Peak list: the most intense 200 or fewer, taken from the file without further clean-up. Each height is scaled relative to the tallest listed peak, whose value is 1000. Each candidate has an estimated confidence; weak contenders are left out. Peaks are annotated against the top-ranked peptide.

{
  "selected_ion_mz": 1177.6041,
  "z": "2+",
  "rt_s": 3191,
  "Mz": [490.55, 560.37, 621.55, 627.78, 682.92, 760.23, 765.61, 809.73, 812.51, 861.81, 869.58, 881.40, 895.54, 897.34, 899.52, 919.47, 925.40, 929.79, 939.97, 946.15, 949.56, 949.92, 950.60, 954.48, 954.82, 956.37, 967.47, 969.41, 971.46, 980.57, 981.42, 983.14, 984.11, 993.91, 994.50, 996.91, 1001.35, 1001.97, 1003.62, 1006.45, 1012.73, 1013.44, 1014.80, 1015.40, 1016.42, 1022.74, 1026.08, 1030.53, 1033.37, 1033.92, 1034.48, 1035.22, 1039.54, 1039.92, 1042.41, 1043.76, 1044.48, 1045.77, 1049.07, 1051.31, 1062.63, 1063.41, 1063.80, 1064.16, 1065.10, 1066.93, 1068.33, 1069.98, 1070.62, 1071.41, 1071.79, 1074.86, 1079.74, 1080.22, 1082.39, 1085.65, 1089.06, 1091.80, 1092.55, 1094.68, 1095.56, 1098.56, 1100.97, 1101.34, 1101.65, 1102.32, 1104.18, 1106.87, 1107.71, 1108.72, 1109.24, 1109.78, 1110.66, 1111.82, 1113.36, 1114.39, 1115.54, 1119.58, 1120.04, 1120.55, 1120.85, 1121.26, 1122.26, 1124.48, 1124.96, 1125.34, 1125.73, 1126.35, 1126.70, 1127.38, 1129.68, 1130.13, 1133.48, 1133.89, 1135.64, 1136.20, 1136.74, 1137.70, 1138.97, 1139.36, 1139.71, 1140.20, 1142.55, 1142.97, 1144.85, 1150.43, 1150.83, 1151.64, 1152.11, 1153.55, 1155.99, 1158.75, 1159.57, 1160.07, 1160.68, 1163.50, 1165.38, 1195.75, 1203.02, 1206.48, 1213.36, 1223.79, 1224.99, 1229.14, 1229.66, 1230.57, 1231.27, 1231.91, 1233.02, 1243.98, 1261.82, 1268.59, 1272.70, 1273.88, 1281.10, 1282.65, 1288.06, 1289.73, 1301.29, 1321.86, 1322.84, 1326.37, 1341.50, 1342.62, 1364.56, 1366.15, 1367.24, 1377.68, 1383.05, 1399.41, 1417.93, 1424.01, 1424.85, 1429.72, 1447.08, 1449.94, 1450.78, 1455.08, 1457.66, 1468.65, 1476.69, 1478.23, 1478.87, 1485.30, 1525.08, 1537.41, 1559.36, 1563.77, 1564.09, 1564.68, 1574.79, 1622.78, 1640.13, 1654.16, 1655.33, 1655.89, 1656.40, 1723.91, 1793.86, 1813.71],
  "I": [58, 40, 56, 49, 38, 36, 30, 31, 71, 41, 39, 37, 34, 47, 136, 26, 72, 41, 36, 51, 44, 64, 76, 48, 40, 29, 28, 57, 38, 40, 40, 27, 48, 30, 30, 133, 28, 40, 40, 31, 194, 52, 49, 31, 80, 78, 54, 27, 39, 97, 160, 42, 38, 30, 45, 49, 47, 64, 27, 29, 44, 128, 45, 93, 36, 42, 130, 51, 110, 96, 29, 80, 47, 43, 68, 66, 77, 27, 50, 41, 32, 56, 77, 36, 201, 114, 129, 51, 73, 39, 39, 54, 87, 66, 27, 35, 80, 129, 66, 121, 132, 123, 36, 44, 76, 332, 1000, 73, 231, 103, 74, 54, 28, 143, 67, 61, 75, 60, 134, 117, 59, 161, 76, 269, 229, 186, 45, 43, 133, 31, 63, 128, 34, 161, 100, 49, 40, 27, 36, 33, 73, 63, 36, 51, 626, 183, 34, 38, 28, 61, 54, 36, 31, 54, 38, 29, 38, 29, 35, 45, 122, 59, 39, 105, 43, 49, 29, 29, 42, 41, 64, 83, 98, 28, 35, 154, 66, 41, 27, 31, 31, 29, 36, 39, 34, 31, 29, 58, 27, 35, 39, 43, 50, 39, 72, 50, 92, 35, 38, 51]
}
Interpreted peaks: 1229.66 [y11]; 1342.62 [y12]; 1121.26 [y20²⁺]; 812.51 [b7]; 1012.73 [b9]; 1125.73 [b10]; 1321.86 [b12]; 1449.94 [b13]; 1115.54 [y10-NH3]; 1107.71 [b10-H2O]; 1230.57 [y11 M+1]; 1450.78 [b13 M+1]
Peptide call: LIEGQDRLSLPVQNNNINEST
Posterior probability: 99%
Modifications: none | Precursor mass error: +2.7 ppm | Explained intensity: 19% | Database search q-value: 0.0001 | Precursor neutral mass: 2353.194 Da

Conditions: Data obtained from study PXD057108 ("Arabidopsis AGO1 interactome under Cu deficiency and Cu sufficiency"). Source species: Arabidopsis thaliana. Experimental condition: strain: Col-0; material: seedlings; time: 12 days growth; extract: Strep-Tactin affinity purification of TST-AGO1 complexes. Proteolytic enzyme: trypsin. For these measurements the instrument was Orbitrap Fusion and fragmentation was done by CID. Fragments were measured at unit resolution, so match them within 0.5 m/z.